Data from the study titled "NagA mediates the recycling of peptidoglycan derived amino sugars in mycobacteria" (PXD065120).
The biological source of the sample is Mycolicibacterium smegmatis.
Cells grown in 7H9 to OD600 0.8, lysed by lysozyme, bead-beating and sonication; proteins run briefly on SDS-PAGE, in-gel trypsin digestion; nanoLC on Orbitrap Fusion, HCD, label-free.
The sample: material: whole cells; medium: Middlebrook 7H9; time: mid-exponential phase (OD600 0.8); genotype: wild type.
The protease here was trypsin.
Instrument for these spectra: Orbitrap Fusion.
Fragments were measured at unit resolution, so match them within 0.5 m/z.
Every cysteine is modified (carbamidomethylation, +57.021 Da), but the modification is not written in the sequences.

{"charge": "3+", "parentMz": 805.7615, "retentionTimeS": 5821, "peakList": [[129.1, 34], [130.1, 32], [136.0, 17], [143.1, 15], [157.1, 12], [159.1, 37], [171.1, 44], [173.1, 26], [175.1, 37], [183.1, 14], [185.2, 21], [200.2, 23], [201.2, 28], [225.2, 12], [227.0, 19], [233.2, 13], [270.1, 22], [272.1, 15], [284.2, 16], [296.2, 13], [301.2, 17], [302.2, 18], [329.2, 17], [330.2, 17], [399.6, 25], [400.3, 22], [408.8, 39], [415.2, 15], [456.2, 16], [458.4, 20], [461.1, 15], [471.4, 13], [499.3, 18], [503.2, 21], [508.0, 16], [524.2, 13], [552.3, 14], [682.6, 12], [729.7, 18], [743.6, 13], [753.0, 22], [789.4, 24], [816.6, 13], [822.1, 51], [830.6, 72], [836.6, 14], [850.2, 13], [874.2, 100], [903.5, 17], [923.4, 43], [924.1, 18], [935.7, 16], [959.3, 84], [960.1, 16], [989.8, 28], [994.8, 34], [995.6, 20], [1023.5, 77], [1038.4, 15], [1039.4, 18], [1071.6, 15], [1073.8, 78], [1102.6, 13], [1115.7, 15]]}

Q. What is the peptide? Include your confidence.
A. VAVTGAAVSPPLFESMELLGRDR (confidence 0.99)

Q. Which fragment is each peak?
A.
m/z 874.2: y15^2+
m/z 959.3: y17^2+
m/z 1073.8: y20^2+
m/z 1023.5: y19^2+
m/z 830.6: y14^2+
m/z 171.1: b2
m/z 923.4: y16^2+
m/z 175.1: y1
m/z 994.8: y18^2+
m/z 270.1: b3
m/z 400.3: a5
m/z 503.2: y4
m/z 499.3: b6
m/z 272.1: y2-18
m/z 143.1: a2
m/z 552.3: b7-18
m/z 157.1: y1-18

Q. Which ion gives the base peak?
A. The ion observed at m/z 874.2 is y15^2+. It represents the last 15 residues (SPPLFESMELLGRDR), charge 2+.